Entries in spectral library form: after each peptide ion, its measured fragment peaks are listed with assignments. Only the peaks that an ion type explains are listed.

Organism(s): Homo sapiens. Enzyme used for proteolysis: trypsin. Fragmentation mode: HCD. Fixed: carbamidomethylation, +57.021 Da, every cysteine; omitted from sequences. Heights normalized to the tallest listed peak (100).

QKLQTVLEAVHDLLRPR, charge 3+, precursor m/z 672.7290
```text
173.128 (rel. 20) TV-CO internal
175.119 (rel. 35) y1
201.123 (rel. 20) TV internal
229.118 (rel. 6) DL internal
239.150 (rel. 100) b2-H2O
240.133 (rel. 69) b2-NH3
242.149 (rel. 17) LQ internal
272.172 (rel. 30) y2
311.172 (rel. 7) QTV-H2O internal
327.723 (rel. 21) y5++
329.181 (rel. 16) QTV internal
352.233 (rel. 7) b3-H2O
353.218 (rel. 33) b3-NH3
370.243 (rel. 29) b3
453.767 (rel. 22) y7++
538.818 (rel. 39) y9++
603.342 (rel. 20) y10++
637.412 (rel. 7) y5-NH3
654.440 (rel. 35) y5
659.882 (rel. 51) y11++
666.724 (rel. 66) p-H2O+++
709.416 (rel. 46) y12++
751.429 (rel. 15) y13-NH3++
759.939 (rel. 100) y13++
769.468 (rel. 17) y6
815.457 (rel. 44) y14-NH3++
823.967 (rel. 74) y14++
871.499 (rel. 8) y15-H2O++
871.995 (rel. 15) y15-NH3++
880.512 (rel. 98) y15++
889.501 (rel. 7) y7-NH3
906.523 (rel. 8) y7
```
Confidence: very strong

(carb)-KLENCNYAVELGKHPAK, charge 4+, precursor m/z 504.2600
```text
143.118 (rel. 61) AV-CO internal
147.112 (rel. 55) y1
171.113 (rel. 48) AV internal
186.123 (rel. 9) GK internal
199.107 (rel. 13) b3-NH3++
201.123 (rel. 56) y2-NH3
215.139 (rel. 36) LE-CO internal
218.149 (rel. 16) y2
229.118 (rel. 40) VE internal
243.134 (rel. 16) LE internal
275.080 (rel. 15) NC internal
285.191 (rel. 15) b2
297.192 (rel. 9) y3-H2O
300.153 (rel. 15) AVE internal
315.202 (rel. 100) y3
375.734 (rel. 37) y7++
396.222 (rel. 12) b3-H2O
414.234 (rel. 28) b3
431.248 (rel. 34) y8-H2O++
434.250 (rel. 11) y4-H2O
440.255 (rel. 14) y8++
452.261 (rel. 32) y4
489.789 (rel. 46) y9++
511.251 (rel. 28) b4-NH3
525.309 (rel. 45) y10++
528.278 (rel. 12) b4
637.376 (rel. 73) y6
750.459 (rel. 70) y7
785.321 (rel. 12) b6-NH3
802.345 (rel. 11) b6
879.499 (rel. 54) y8
978.572 (rel. 12) y9
```
Confidence: very strong

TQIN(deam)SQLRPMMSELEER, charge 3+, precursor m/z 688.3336
```text
101.071 (rel. 9) imm. Q
158.092 (rel. 5) y1-NH3
175.119 (rel. 25) y1
202.118 (rel. 8) a2
212.103 (rel. 11) b2-H2O
230.113 (rel. 89) b2
304.161 (rel. 23) y2
546.288 (rel. 8) y4
639.300 (rel. 5) y10++
695.846 (rel. 9) y11++
759.876 (rel. 7) y12++
762.361 (rel. 5) y6
803.389 (rel. 51) y13++
860.902 (rel. 58) y14++
908.930 (rel. 4) y15-NH3++
917.445 (rel. 100) y15++
972.960 (rel. 12) y16-NH3++
1121.498 (rel. 15) y9
```
Confidence: very strong

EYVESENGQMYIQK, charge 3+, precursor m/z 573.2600
```text
129.103 (rel. 28) y1-H2O
130.087 (rel. 23) y1-NH3
136.076 (rel. 59) imm. Y
147.113 (rel. 41) y1
172.072 (rel. 9) NG internal
186.087 (rel. 14) GQ internal
189.087 (rel. 11) ES-CO internal
199.072 (rel. 16) ES-H2O internal
201.123 (rel. 12) VE-CO internal
217.082 (rel. 24) ES internal
229.119 (rel. 35) VE internal
242.150 (rel. 15) IQ internal
257.161 (rel. 32) y2-H2O
258.145 (rel. 59) y2-NH3
265.119 (rel. 54) a2
267.116 (rel. 14) MY-CO internal
275.103 (rel. 17) b2-H2O
275.171 (rel. 52) y2
293.114 (rel. 29) b2
295.110 (rel. 18) MY internal
374.172 (rel. 41) b3-H2O
388.146 (rel. 9) SENG internal
388.255 (rel. 55) y3
392.181 (rel. 14) b3
408.195 (rel. 11) MYI internal
503.214 (rel. 13) b4-H2O
551.319 (rel. 81) y4
682.359 (rel. 100) y5
737.298 (rel. 8) b6
793.393 (rel. 13) y6-NH3
810.417 (rel. 15) y6
850.417 (rel. 9) y7-NH3
867.438 (rel. 22) y7
```
Confidence: very strong

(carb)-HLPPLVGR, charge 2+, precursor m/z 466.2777
```text
153.077 (rel. 23) a1
158.092 (rel. 2) y1-NH3
175.119 (rel. 8) y1
181.072 (rel. 42) b1
183.149 (rel. 2) LP-CO internal
195.113 (rel. 1) PP internal
211.144 (rel. 3) LP internal
232.140 (rel. 2) y2
266.161 (rel. 2) a2
271.176 (rel. 3) y5++
294.156 (rel. 14) b2
308.196 (rel. 3) LPP internal
310.212 (rel. 2) PLV internal
314.182 (rel. 1) y3-NH3
319.702 (rel. 5) y6++
331.208 (rel. 2) y3
407.264 (rel. 4) PPLV internal
444.292 (rel. 2) y4
464.286 (rel. 1) PPLVG internal
524.318 (rel. 2) y5-NH3
541.345 (rel. 28) y5
621.370 (rel. 9) y6-NH3
638.397 (rel. 100) y6
751.481 (rel. 13) y7
```
Confidence: very strong